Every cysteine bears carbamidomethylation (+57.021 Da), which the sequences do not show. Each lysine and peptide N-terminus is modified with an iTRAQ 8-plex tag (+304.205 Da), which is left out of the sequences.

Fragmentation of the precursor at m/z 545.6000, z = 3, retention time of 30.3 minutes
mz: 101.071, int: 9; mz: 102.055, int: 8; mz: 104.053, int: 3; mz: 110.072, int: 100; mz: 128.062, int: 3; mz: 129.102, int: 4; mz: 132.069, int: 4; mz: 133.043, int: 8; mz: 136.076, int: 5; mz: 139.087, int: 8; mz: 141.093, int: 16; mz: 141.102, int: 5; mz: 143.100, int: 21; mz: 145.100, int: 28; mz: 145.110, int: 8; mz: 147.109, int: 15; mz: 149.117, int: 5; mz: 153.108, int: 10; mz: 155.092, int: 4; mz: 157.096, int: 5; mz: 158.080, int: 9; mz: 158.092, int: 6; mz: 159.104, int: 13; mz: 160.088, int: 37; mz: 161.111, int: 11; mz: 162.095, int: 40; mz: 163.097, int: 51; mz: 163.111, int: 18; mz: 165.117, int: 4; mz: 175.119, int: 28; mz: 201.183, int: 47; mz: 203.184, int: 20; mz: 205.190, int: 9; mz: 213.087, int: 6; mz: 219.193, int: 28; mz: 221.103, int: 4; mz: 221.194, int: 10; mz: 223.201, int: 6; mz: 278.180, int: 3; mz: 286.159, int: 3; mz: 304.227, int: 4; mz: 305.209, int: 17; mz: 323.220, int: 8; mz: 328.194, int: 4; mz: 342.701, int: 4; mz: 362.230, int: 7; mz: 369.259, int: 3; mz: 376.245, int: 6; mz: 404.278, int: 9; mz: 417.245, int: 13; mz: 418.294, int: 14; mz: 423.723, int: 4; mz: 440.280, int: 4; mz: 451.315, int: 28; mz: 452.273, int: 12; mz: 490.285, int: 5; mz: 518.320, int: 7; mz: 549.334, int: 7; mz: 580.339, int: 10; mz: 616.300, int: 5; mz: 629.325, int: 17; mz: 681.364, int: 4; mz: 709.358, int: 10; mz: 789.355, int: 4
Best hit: FQEHCPDLER
Conf.: secure
Calculated mass: 1633.7825 Da | Share of listed intensity explained: 25% | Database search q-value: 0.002 | Protein match: Periplakin (PPL, O60437) | Location: 690-699 | Species: Homo sapiens | Observed mass: 1633.778 Da | Residues whose order the peaks leave open: F1-Q2, E3-H4, P6-D7, L8-E9
Fragment annotation: 175.119: y1, 417.245: y3, 629.325: y5, 789.355: y6, 580.339: b2, 423.723: b4++, 158.092: y1-NH3, 101.071: imm Q, 102.055: imm E, 110.072: imm H, 133.043: imm C(cam)

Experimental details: Sample from Homo sapiens. Experimental condition: material: uterosacral ligament connective tissue. Protein cleavage by trypsin. Spectra were acquired on Q Exactive.